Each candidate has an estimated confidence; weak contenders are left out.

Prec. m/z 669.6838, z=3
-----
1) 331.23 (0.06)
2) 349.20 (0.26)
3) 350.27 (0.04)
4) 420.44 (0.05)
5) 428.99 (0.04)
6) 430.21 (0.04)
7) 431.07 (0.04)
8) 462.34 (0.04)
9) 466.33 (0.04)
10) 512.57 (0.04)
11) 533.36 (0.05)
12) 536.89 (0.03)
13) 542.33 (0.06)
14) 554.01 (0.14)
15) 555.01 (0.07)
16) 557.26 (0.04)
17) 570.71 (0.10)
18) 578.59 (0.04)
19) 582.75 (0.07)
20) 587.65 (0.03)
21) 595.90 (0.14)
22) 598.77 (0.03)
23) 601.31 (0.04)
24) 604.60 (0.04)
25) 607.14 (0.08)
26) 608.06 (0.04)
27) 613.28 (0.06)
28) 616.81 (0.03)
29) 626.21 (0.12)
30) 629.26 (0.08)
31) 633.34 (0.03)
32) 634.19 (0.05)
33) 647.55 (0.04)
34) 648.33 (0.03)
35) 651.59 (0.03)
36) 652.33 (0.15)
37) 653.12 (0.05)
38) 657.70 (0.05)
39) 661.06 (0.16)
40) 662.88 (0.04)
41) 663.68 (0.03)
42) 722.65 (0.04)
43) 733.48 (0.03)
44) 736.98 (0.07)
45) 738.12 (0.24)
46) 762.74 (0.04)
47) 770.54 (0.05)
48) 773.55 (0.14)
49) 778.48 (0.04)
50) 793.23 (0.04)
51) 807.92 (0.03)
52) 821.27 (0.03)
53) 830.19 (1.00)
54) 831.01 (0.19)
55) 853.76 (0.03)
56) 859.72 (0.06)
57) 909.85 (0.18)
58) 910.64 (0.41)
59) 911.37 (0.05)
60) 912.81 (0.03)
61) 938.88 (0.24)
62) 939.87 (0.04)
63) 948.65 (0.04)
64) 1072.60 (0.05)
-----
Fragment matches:
mz,ion
349.20,y3 +C(cam)GL
462.34,y4 +L
533.36,y5 +A
542.33,b5
613.28,b6 +A
738.12,b14(2+)
773.55,b15(2+) +A
830.19,b16(2+) +L
554.01,b16(3+)
909.85,b17(2+) +C(cam)
938.88,b18(2+) +G
629.26,b12-18(2+) or b12-17(2+)
350.27,y3 M+1
What it could be:
1. NARVTAKVPSSYAEALC(cam)GL | secure
PTMs: carbamidomethylation on C17
Molecular formula: C86H143N25O28S
Precursor mass error: +2.0 ppm
Intensity explained: 45%
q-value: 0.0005
Source protein: IgGFc-binding protein (FCGBP, Q9Y6R7)
Protein positions: 984-1002
Species: Homo sapiens

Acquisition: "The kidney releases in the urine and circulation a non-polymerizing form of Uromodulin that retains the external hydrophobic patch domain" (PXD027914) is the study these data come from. The specimen is from Homo sapiens. Digestion of the proteins employed chymotrypsin. MS2 fragmentation method: CID. Fragment masses are of low resolution, good to about 0.5 m/z.